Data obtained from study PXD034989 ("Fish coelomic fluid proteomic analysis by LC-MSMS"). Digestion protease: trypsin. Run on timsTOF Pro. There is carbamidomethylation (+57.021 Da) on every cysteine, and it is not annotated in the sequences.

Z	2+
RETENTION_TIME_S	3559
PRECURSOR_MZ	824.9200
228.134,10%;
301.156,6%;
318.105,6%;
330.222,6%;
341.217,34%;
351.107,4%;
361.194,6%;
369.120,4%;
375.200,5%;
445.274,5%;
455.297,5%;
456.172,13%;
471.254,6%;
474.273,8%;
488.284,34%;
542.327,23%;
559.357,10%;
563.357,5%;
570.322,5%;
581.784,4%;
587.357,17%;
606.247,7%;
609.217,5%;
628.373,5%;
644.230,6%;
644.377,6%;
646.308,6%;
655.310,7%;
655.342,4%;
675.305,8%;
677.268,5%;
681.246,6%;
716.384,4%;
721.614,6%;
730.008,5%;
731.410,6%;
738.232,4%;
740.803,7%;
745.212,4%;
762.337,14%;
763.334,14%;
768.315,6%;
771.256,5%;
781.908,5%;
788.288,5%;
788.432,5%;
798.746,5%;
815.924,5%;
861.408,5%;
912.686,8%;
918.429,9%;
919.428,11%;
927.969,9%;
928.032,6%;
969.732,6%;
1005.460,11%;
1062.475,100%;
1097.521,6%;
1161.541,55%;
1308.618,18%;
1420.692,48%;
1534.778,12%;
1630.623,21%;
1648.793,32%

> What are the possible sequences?
- NLLFVGSGVSGGEEGAR [99%]

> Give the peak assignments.
b2	228.134
b3	341.217
b4-NH3	471.254
b4	488.284
a5	559.357
b5-NH3	570.322
b5	587.357
b6	644.377
y14-NH3^2	646.308
y7	675.305
b7	731.410
y8	762.337
b8	788.432
p-H2O^2	815.924
y9	861.408
y10	918.429
y11	1005.460
y12	1062.475
y13	1161.541
y14	1308.618
y16	1534.778

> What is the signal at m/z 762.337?
m/z 762.337: y8, the last 8 residues (SGGEEGAR), charge 1+.

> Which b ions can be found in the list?
b2, b3, b4, b5, b6, b7 and b8.

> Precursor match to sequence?
With a calculated m/z of 824.9181, the error comes to +2.3 ppm.